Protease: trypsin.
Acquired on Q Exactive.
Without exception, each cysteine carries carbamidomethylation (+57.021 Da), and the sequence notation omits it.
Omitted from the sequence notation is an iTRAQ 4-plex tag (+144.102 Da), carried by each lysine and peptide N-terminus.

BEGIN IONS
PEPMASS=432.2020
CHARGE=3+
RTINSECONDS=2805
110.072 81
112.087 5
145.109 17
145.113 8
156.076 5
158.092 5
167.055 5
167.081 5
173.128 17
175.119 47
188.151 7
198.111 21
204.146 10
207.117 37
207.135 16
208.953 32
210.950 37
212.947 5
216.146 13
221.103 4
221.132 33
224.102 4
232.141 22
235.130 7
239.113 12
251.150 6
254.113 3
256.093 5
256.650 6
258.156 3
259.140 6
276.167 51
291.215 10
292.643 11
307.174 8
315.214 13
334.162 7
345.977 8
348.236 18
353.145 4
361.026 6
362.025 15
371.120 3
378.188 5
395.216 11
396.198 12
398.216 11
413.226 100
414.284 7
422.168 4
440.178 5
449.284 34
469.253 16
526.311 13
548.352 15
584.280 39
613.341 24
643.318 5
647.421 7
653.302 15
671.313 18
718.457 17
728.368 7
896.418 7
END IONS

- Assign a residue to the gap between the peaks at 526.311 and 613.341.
  Subtraction gives 87.030, which matches the residue mass of serine (S) (87.032).

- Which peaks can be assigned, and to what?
  175.119 (y1), 276.167 (y2), 413.226 (y3), 207.117 (y3^2), 526.311 (y4), 613.341 (y5), 307.174 (y5^2), 728.368 (y6), 232.141 (b1), 158.092 (y1-NH3), 258.156 (y2-H2O), 259.140 (y2-NH3), 395.216 (y3-H2O), 396.198 (y3-NH3), 198.111 (y3-H2O^2), 398.216 (b3-H3PO4), 469.253 (b4-H3PO4), 584.280 (b5-H3PO4), 671.313 (b6-H3PO4), 204.146 (a1), 221.103 (int HT-H2O), 239.113 (int HT), 251.150 (int IH), 110.072 (immonium H), 112.087 (immonium R-NH3), 145.109 (whole tag)

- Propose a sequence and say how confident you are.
  SPS(+79.97)ADSIHTR
ID confidence: 90%
Other candidates: S(+79.97)PSADSIHTR, probability 10%

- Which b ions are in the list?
  b1.

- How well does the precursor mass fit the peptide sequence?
  The calculated value is m/z 432.2018, and the resulting error is +0.4 ppm.

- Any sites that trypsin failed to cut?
  No missed sites.

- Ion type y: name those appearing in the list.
  y1, y2, y3, y4, y5 and y6.